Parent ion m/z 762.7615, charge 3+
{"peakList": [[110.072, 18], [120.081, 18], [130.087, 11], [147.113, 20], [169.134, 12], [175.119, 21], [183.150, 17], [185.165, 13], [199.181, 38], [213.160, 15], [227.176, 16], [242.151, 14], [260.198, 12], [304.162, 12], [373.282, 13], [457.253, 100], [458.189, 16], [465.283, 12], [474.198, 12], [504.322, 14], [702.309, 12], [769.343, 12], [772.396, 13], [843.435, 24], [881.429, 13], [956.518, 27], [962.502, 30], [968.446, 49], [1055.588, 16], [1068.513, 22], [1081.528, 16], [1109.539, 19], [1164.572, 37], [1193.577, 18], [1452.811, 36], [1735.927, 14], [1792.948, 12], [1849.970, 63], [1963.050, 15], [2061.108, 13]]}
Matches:
* LLPLGGPADGAWVAERPAAGVLR, very likely
Elemental formula: C104H168N30O28
Monoisotopic mass: 2285.2644 Da
Precursor error: -0.8 ppm
Measured neutral mass: 2285.263 Da
Explained peaks: y1 at 175.119 | y14 at 1452.811 | y17 at 1735.927 | y18 at 1792.948 | y19 at 1849.970 | y20 at 1963.050 | b2 at 227.176 | a2 at 199.181

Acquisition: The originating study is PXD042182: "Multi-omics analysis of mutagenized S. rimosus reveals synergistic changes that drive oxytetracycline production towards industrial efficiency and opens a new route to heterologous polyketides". The sample under study is from Streptomyces rimosus subsp. rimosus. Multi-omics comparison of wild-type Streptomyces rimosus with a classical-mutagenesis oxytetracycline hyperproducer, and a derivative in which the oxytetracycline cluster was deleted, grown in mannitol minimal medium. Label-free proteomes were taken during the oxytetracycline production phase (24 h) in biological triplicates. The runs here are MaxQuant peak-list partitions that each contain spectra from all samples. Recorded for this sample: material: cells. Protease for the digest: trypsin. Instrument: Q Exactive HF. Where isotope peaks gave a fragment's charge, it was converted to its singly charged m/z.